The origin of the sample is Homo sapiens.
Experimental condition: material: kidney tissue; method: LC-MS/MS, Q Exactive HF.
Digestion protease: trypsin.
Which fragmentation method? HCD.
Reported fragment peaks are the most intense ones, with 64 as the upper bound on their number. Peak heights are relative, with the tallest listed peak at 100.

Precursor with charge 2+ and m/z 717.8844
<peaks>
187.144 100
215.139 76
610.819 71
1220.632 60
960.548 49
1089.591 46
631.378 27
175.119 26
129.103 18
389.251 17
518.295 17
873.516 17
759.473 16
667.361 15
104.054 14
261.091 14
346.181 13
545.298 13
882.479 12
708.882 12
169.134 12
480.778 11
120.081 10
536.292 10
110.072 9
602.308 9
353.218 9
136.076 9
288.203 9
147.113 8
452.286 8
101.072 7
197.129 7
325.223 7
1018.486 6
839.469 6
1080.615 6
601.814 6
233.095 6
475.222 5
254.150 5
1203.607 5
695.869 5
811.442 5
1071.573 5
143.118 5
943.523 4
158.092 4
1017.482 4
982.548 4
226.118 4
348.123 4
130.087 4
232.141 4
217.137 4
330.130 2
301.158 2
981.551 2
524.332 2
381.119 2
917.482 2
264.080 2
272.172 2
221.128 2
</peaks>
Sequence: TLMESNKLETIR, probability 99%
Theoretical neutral mass: 1433.7548 Da | Protein's organism: Homo sapiens | Order not shown by the fragments: none
Ions assigned:
175.12 y1
288.20 y2
389.25 y3
518.30 y4
631.38 y5
759.47 y6
873.52 y7
960.55 y8
480.78 y8 2+
1089.59 y9
545.30 y9 2+
1220.63 y10
610.82 y10 2+
667.36 y11 2+
215.14 b2
346.18 b3
475.22 b4
917.48 b8
158.09 y1-NH3
943.52 y8-NH3
1071.57 y9-H2O
536.29 y9-H2O 2+
1203.61 y10-NH3
601.81 y10-H2O 2+
602.31 y10-NH3 2+
197.13 b2-H2O
187.14 a2
708.88 precursor-H2O 2+
233.10 int(ME-CO)
261.09 int(ME)
348.12 int(MES)
104.05 Imm-M